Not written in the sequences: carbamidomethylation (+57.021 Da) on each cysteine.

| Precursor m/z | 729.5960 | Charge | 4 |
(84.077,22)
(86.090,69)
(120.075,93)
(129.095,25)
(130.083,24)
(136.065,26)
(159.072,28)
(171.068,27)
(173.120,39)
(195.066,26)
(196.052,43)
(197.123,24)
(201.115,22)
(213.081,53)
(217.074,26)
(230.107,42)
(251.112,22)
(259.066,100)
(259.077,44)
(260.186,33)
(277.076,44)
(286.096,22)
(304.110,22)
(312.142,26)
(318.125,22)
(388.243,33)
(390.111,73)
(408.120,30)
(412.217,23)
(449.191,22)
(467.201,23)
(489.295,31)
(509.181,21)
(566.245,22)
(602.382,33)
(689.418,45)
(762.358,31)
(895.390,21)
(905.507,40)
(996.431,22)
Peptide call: EM(ox)MFTSNQAHDQNITVFSESLTGAIK - 55% / EMM(ox)FTSNQAHDQNITVFSESLTGAIK - 5%
The doubt is over which residue is modified.
Observed mass: 2914.355 Da
Peak labels for the first candidate: b(3)-H2O at 390.111, y(7) at 689.418, b(2)-H2O at 259.077, y(9) at 905.507, y(6) at 602.382, y(5) at 489.295, b(3) at 408.120, y(1)-NH3 at 130.083, int SES at 304.110

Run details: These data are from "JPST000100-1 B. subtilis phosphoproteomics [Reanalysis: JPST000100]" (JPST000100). The sample comes from Bacillus subtilis. Experimental condition: extract: phosphopeptide enrichment. The peptides come from proteins digested with trypsin. Acquired on TripleTOF 5600.